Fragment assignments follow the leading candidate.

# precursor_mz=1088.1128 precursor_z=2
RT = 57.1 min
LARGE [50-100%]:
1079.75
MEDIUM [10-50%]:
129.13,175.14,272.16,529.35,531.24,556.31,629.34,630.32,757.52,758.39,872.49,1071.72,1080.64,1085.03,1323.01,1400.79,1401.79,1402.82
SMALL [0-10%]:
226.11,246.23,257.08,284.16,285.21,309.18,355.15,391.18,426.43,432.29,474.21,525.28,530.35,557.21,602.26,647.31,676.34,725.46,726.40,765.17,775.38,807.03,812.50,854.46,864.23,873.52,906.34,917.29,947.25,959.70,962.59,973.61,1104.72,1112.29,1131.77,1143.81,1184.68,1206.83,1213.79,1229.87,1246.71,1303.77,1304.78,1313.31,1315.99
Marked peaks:
246.23	y2
432.29	y4
529.35	y5
725.46	y7
812.50	y8
1206.83	y12
1303.77	y13
1400.79	y14
765.17	y15^2
257.08	b2
647.31	b6
775.38	b7
872.49	b8
129.13	y1-18
474.21	b4-17
531.24	b5-17
629.34	b6-18
630.32	b6-17
757.52	b7-18
854.46	b8-18
530.35	y5 M+1
873.52	b8 M+1
1401.79	y14 M+1
Candidate: QQSFGVKPPPSPLSPVPSVVK
Match probability: 99%
Not ruled out: none found
PTMs: none; Theoretical neutral mass: 2174.2099 Da; Error: +0.5 ppm; Backbone bonds with an ion: 10 of 20; From protein: Ras association (RalGDS/AF-6) and pleckstrin homology domains 1 (Raph1, F2Z3U3); Protein positions: 848-868; Order not fixed by the main ion series: S3-V6, P10-L13, P15-V16, S18-V19, V20-K21

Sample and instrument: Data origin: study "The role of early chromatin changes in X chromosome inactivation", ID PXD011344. Taxonomy: Mus musculus. Proteolysis was carried out with trypsin. Precursors were fragmented using HCD; instrument: Orbitrap Fusion. Fragment tolerance: 0.5 m/z.